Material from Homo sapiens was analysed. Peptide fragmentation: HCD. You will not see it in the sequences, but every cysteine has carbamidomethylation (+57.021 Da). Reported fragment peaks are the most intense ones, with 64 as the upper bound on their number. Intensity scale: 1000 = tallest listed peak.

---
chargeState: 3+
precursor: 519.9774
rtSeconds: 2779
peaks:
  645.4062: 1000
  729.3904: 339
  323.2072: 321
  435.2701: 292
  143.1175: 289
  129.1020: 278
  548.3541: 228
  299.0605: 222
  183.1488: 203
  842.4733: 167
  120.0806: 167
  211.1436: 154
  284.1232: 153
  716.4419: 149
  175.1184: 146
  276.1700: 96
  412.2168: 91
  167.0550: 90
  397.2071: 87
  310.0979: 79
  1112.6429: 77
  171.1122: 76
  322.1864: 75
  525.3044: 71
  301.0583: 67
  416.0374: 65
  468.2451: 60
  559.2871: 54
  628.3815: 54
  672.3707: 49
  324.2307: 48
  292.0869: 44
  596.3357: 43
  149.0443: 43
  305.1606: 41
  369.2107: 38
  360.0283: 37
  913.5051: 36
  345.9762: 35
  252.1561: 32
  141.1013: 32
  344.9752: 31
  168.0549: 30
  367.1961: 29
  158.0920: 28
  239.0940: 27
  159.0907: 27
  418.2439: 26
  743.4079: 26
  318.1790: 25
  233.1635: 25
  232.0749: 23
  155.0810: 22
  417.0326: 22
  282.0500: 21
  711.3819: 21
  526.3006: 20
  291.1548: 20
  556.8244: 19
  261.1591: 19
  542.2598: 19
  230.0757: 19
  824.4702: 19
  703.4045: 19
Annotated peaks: 175.1184 y1 +R; 322.1864 y2 +F; 435.2701 y3 +L; 548.3541 y4 +L; 645.4062 y5 +P; 323.2072 y5^2; 716.4419 y6 +A; 1112.6429 y10; 556.8244 y10^2; 171.1122 b2 +GL; 318.1790 b3 +F; 729.3904 b7; 842.4733 b8 +I; 913.5051 b9 +A; 158.0920 y1-17; 305.1606 y2-17; 418.2439 y3-17; 628.3815 y5-17; 526.3006 b5-17; 711.3819 b7-18; 824.4702 b8-18; 143.1175 a2; 155.0810 int PG; 183.1488 int PL-28; 211.1436 int PL; 233.1635 int LF-28; 261.1591 int LF; 276.1700 int FK; 284.1232 int PGE; 397.2071 int PGEI; 412.2168 int KPGE; 468.2451 int PGEIA; 120.0806 imm. F
Match: GLFKPGEIAPLLFR
Conf.: very high
Alternatives: n/a
Modifications: none
Precursor mass error: +1.6 ppm
Intensity explained: 73%
From protein: Osteoclast-associated immunoglobulin-like receptor (OSCAR, Q8IYS5)
Species: Homo sapiens
Neutral mass: 1556.910 Da
Stretches of unproven order: G1-L2, P5-E7